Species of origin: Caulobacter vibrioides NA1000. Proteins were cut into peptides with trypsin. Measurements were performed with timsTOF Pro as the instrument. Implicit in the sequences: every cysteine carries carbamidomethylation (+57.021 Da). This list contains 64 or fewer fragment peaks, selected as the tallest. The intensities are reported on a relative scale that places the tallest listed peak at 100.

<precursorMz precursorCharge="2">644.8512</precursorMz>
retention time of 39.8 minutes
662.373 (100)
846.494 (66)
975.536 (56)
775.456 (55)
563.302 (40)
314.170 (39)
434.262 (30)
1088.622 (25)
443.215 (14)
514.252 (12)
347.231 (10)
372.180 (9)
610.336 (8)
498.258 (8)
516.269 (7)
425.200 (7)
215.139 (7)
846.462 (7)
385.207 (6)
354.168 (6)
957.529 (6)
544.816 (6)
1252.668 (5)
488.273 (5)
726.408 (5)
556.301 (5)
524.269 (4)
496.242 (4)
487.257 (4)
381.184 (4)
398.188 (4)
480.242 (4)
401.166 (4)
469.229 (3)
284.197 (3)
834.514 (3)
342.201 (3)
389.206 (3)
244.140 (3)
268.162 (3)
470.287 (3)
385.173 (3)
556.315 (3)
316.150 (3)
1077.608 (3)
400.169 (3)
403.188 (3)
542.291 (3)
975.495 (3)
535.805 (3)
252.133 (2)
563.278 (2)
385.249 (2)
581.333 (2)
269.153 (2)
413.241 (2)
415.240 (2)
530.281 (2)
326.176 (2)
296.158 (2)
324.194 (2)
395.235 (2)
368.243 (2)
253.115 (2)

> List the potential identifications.
AELEAIVESSLK (99%)

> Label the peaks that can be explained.
y(3): 347.23
y(4): 434.26
y(5): 563.30
y(6): 662.37
y(7): 775.46
y(8): 846.49
y(9): 975.54
y(9)++: 488.27
y(10): 1088.62
y(10)++: 544.82
b(3): 314.17
b(4): 443.22
b(5): 514.25
b(7): 726.41
y(8)-NH3++: 415.24
y(9)-H2O: 957.53
y(10)-H2O++: 535.81
b(3)-H2O: 296.16
b(4)-H2O: 425.20
b(5)-H2O: 496.24
int AIV: 284.20
int VES: 316.15
int IVE-H2O: 324.19
int IVE: 342.20
int ELE-H2O: 354.17
int ELE: 372.18
int EAIV: 413.24

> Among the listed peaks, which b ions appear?
b3, b4, b5 and b7.